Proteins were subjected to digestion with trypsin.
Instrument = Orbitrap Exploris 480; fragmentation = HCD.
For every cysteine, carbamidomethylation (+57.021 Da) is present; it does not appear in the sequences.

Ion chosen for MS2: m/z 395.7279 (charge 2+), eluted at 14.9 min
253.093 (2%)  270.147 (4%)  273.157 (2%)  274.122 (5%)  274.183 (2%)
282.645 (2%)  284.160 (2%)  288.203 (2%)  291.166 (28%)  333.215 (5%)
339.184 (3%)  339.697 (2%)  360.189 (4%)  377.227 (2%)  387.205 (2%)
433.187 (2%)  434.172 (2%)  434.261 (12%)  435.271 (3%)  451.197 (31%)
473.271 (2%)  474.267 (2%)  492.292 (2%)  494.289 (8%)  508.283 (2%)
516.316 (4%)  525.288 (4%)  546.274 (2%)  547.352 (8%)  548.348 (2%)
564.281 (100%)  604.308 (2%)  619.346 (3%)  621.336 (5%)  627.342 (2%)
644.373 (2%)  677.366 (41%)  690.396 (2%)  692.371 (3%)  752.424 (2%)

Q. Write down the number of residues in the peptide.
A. 7 residues in total.

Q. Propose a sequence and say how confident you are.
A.
- LLLCSGK - 98%

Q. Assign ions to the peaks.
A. 564.281: y(5), 677.366: y(6), 451.197: y(4), 291.166: y(3), 274.122: int(LC), 339.184: y(6)(2+), 282.645: y(5)(2+), 433.187: y(4)-H2O, 434.172: y(4)-NH3, 387.205: int(LLC), 546.274: y(5)-H2O, 273.157: y(3)-H2O

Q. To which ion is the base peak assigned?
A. m/z 564.281 is assigned as y(5), that is, the last 5 residues (LCSGK), charge 1+.